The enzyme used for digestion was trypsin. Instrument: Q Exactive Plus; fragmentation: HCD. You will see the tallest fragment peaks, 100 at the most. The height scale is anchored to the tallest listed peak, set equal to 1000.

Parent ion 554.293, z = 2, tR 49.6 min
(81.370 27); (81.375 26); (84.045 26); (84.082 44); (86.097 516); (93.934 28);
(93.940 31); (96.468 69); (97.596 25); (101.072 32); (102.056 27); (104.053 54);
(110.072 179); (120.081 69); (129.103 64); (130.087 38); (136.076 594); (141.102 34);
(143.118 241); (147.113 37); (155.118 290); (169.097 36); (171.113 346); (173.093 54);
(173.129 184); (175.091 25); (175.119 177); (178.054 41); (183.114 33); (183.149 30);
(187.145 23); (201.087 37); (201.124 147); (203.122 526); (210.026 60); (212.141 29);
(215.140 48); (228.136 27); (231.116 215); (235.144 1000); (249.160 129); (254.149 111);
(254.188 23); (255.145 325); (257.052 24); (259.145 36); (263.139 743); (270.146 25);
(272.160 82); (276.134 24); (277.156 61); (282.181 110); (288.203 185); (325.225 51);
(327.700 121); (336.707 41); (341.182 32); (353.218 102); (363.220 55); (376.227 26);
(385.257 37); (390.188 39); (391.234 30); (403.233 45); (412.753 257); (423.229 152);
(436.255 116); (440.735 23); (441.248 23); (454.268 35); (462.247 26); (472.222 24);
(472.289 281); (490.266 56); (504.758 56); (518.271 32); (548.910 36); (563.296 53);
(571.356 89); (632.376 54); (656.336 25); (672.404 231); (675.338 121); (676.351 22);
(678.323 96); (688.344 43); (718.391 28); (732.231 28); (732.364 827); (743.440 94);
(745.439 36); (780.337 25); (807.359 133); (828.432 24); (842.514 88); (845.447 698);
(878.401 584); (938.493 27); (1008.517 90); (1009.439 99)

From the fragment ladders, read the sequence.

Precursor record: m/z 554.293 | charge 2+ | neutral mass 1106.571 Da.

y series, C-terminal residue first, counted from water plus a proton (19.018):
y1 175.119: +156.101 = R
y2 288.203: +113.084 = L/I
y3 403.233: +115.030 = D
y(n) 675.338: +272.105 = residues not identified by this step
y(n) 732.364: +57.026 = G
y(n) 845.447: +113.083 = L/I
y(n) 1008.517: +163.070 = Y
Interval from the last y ion to the full peptide (MH+): 99.06 = V

Reading from the N-terminal end, the b series starts at a proton (1.007):
b2 263.139: +262.132 = a gap that could be V + Y
b3 376.227: +113.088 = L/I
b(n) 490.266: +114.039 = possibly N, or G + G

b 490.266 plus y 675.338 differs from the neutral mass plus two protons by 57.02 = G
b 490.266 plus y 403.233 differs from the neutral mass plus two protons by 215.09 = a gap that could be N + T, or Q + S

So far the sequence reads VYLGG(215.09 Da)DLR, with masses in place of the unread parts. Each L may be isoleucine.

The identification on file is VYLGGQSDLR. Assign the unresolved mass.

QS accounts for the 215.09 gap (calc. 215.091).
Its calculated mass is 1106.572 Da, and the precursor gives 1106.571.

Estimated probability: 99%
Annotated peaks: y1 +R = 175.119, y2 +L = 288.203, y3 +D = 403.233, y6 +GQS = 675.338, y7 +G = 732.364, y8 +L = 845.447, y8^2+ = 423.229, y9 +Y = 1008.517, y9^2+ = 504.758, b2 +VY = 263.139, b3 +L = 376.227, b5 +GG = 490.266, y8-NH3 = 828.432, a2 = 235.144, internal-LG-CO = 143.118, internal-LG = 171.113, internal-LGG = 228.136, internal-YL-CO = 249.160, internal-YL = 277.156, immonium Q-NH3 = 84.045, immonium L/I = 86.097, immonium Q = 101.072, immonium Y = 136.076
Further peaks fit a co-eluting peptide: VMAEDTWTR [z=2] - b2 = 231.116, y3 = 462.247, y4 = 563.296, y5 = 678.323, y6 = 807.359, y7 = 878.401, y8 = 1009.439